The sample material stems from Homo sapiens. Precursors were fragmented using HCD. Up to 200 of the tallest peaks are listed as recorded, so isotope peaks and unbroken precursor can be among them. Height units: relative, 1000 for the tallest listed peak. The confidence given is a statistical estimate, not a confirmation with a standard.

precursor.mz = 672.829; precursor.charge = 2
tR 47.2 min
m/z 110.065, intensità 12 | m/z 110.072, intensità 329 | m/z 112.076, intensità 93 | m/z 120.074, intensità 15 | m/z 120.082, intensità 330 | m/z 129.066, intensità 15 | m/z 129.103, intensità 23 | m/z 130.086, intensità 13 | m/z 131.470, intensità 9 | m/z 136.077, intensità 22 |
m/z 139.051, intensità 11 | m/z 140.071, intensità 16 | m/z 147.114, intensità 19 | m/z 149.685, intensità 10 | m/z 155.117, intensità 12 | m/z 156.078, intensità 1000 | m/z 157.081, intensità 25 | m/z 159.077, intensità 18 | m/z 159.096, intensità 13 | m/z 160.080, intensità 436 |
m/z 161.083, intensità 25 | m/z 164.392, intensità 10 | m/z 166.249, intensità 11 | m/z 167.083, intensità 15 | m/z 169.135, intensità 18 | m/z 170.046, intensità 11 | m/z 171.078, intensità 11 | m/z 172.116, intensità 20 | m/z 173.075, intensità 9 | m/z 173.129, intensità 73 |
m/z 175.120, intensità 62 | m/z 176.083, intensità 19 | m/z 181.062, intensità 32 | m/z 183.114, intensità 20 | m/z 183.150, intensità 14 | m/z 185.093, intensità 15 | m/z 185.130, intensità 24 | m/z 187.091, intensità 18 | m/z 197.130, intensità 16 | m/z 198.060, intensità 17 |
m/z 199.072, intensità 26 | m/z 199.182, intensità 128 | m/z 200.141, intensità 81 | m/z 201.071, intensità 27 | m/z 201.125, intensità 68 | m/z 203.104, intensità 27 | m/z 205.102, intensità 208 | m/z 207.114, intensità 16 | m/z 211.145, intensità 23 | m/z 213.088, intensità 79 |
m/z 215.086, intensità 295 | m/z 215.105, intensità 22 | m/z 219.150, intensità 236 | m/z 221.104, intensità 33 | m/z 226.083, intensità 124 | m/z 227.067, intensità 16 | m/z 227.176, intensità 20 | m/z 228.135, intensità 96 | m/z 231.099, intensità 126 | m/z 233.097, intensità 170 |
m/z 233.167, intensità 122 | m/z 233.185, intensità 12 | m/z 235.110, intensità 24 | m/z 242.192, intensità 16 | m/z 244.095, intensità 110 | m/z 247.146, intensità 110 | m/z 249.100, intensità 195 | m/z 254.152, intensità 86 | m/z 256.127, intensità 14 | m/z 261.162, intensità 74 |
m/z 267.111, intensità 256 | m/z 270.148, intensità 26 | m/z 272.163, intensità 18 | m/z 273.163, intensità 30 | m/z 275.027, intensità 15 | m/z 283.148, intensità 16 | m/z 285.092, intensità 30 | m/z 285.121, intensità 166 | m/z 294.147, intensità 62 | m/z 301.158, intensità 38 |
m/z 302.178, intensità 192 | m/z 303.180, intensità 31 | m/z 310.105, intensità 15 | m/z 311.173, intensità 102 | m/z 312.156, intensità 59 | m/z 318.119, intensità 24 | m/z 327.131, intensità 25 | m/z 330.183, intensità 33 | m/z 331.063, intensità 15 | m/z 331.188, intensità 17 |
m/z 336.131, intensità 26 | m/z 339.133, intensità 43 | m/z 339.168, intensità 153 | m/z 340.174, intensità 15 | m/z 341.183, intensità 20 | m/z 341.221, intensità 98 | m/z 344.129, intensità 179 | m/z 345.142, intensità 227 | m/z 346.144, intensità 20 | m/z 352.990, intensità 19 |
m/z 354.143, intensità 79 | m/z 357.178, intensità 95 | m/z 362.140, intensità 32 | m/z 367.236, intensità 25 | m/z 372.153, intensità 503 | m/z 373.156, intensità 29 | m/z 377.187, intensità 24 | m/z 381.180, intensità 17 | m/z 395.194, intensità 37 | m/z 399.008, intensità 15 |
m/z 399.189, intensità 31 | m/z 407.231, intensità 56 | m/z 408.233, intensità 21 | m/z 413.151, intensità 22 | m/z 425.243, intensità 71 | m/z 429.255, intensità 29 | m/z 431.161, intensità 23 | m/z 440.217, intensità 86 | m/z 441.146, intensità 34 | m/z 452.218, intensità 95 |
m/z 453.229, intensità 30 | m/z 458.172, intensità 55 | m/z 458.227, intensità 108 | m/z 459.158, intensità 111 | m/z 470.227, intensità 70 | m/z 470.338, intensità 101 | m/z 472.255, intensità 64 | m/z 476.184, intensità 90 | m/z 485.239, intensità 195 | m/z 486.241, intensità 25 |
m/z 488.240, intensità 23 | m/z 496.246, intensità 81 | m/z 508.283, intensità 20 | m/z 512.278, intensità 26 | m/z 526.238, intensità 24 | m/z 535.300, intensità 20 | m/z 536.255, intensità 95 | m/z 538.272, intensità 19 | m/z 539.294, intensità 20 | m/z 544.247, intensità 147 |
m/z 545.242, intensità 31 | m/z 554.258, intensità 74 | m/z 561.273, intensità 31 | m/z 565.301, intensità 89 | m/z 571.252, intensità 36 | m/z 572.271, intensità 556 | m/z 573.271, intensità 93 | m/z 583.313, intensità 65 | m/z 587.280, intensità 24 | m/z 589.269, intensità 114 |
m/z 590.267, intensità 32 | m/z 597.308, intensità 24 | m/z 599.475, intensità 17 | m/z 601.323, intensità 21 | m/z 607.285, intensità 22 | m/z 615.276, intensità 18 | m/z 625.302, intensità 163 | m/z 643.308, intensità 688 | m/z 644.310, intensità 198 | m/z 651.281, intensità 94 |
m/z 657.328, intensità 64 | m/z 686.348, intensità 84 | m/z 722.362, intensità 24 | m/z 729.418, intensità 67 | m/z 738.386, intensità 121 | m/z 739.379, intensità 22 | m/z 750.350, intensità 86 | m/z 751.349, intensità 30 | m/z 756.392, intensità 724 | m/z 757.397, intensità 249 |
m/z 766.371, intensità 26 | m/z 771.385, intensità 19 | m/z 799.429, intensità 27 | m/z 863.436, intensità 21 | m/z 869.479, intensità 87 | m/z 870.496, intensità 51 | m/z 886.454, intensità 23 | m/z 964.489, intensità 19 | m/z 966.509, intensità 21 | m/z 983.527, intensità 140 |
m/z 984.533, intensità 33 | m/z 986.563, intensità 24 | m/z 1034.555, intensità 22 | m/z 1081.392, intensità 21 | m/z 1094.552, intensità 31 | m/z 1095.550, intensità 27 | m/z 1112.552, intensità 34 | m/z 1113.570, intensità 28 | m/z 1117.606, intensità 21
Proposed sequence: MTENLLASLSEH (prob. 99%)
Chemical formula: C56H93N15O21S
Theoretical neutral mass: 1343.6391 Da
Backbone bonds with an ion: 10 of 11
Species: Homo sapiens
Measured neutral mass: 1343.643 Da
Peak identities: immonium H (110.072); y1 (156.078); y1 isotope (157.081); AS internal (159.077); SL-28 internal (173.129); SL-18 internal (183.114); LA internal (185.130); LL-28 internal (199.182); NL-28 internal (200.141); SL internal (201.125); TE-28 internal (203.104); a2 (205.102); TE-18 internal (213.088); b2-18 (215.086); EN-18 internal (226.083); LL internal (227.176); NL internal (228.135); TE internal (231.099); b2 (233.097); EN internal (244.095); LAS-18 internal (254.152); y2-18 (267.111); LAS internal (272.163); y2 (285.121); TEN-18 internal (327.131); ENL-18 internal (339.168); ENL-18 internal isotope (340.174); NLL internal (341.221); b3-18 (344.129); TEN internal (345.142); TEN internal isotope (346.144); y3-18 (354.143); ENL internal (357.178); b3 (362.140); y3 (372.153); y3 isotope (373.156); b4-18 (458.172); TENL internal (458.227); b4-17 (459.158); b4 (476.184); y4 (485.239); y4 isotope (486.241); y5-18 (554.258); a5 (561.273); b5-18 (571.252); y5 (572.271); y5 isotope (573.271); b5 (589.269); b5 isotope (590.267); y6-18 (625.302); y6 (643.308); y6 isotope (644.310); y7-18 (738.386); y7 (756.392); y7 isotope (757.397); y8 (869.479); y9 (983.527); y9 isotope (984.533); y10-18 (1094.552); y10-18 isotope (1095.550)